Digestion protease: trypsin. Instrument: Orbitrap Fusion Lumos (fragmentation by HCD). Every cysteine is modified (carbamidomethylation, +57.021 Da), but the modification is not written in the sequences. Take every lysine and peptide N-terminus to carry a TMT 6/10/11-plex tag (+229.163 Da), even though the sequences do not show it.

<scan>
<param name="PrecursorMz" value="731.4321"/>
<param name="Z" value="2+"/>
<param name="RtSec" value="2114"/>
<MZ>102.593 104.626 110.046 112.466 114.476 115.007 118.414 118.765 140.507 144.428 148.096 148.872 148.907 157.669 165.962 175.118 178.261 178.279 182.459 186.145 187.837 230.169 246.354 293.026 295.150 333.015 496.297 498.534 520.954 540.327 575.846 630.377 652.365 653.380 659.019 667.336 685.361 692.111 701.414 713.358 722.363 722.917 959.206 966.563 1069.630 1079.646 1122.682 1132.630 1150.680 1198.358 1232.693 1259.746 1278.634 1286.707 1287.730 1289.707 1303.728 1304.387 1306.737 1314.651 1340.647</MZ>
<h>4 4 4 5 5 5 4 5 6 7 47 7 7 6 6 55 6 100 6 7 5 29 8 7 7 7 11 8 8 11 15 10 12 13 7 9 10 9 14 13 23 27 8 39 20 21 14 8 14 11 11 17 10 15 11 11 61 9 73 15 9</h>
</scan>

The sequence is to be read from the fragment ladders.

The precursor appears at m/z 731.4321 with charge 2+; its neutral mass is 1460.850 Da.

y series, read from the C-terminus, beginning at water plus a proton (19.018):
y1 175.118: +156.100 = R
y? 496.297: +321.179 = a gap that this step does not resolve
y? 1069.630: +573.333 = a gap that this step does not resolve
MH+ minus the last y ion: 392.23 = Y with the terminal +229.16

b series, read from the N-terminus, starting from a proton (1.007):
b? 966.563: +965.556 = a gap that this step does not resolve
b? 1079.646: +113.083 = L/I
b? 1150.680: +71.034 = A
b? 1287.730: +137.050 = H
End of the b ladder to MH+ - H2O: 156.12 = R

These steps get as far as Y<gap 573.333>LAHR, leaving the gaps open. Mass does not tell L from I, so L stands for either.

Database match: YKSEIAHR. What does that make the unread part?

K(tmt)SE accounts for the 573.333 gap (calc. 573.333).
Total: 1460.851 Da calculated, 1460.850 Da from the precursor.

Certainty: 0.95
Matched peaks:
mz,ion
175.118,y1
966.563,b4
230.169,tag ion
722.917,parent-NH3++
1079.646,b5
1069.630,y7
1259.746,a7
575.846,b6++
1122.682,a6
1150.680,b6
540.327,b5++
496.297,y4
1287.730,b7
295.150,y2-NH3